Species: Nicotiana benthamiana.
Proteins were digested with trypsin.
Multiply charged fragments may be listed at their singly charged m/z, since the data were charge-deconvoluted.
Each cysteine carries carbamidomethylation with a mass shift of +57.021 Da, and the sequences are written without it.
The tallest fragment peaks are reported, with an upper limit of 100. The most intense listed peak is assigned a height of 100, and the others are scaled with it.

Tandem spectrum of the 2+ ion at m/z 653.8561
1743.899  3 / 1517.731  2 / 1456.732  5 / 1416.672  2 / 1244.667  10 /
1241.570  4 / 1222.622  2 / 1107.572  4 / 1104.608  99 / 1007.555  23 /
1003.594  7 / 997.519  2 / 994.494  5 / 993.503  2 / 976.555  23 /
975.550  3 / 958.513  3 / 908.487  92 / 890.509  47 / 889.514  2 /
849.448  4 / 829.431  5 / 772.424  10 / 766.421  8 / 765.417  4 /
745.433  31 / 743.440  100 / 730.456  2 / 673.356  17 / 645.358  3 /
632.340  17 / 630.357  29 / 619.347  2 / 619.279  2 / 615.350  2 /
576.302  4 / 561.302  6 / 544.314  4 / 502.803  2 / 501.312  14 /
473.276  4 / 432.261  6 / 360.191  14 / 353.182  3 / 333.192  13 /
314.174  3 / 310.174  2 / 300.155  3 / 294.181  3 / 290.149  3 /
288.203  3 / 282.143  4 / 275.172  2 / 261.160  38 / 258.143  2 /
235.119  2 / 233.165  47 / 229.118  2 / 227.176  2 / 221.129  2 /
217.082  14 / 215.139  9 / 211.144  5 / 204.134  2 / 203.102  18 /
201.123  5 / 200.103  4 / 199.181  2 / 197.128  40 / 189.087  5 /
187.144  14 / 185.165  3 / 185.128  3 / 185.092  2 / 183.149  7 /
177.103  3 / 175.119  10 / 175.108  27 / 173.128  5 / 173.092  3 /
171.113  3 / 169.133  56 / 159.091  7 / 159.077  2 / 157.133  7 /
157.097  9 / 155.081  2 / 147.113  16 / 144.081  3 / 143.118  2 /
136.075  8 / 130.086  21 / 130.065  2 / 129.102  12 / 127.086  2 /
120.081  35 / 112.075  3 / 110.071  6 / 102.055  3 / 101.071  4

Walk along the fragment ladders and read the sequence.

The neutral mass calculated from the precursor m/z 653.8561 and charge 2+ is 1305.698 Da.

Starting from water plus a proton (19.018), the y series reads from the C-terminus:
y1 147.113: +128.095 = K
y2 333.192: +186.079 = W
y3 432.261: +99.069 = V
y4 561.302: +129.041 = E
y5 632.340: +71.038 = A
y7 908.487: +276.147 = possibly L/I + Y (order not shown)
y8 1007.555: +99.068 = V
y9 1104.608: +97.053 = P
From the end of the y ladder to the whole peptide (MH+): 202.10 = possibly A + M, or T + T (order not shown)

Reading the b ions from the N-terminus, with a proton (1.007) as the start:
b2 203.102: +202.095 = possibly A + M, or T + T (order not shown)
b3 300.155: +97.053 = P

Together the steps give [gap 202.095]PV[gap 276.147]AEVWK, with each open stretch written as its mass.

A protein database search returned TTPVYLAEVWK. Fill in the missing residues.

202.095 = TT (calculated 202.095)
276.147 = YL (calculated 276.147)
Its calculated mass is 1305.697 Da, and the precursor gives 1305.698.

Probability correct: 99%
Ions assigned:
  1104.608 y9+
  908.487 y7+
  175.108 a2+
  1007.555 y8+
  130.086 y1-NH3+
  203.102 b2+
  632.340 y5+
  673.356 PVYLAE internal
  147.113 y1+
  360.191 PVY internal
  333.192 y2+
  129.102 y1-H2O+
  136.075 immonium Y
  159.091 immonium W
  561.302 y4+
  432.261 y3+
  473.276 PVYL internal
  282.143 b3-H2O+
  544.314 PVYLA internal
  300.155 b3+
  102.055 immonium E
  185.092 b2-H2O+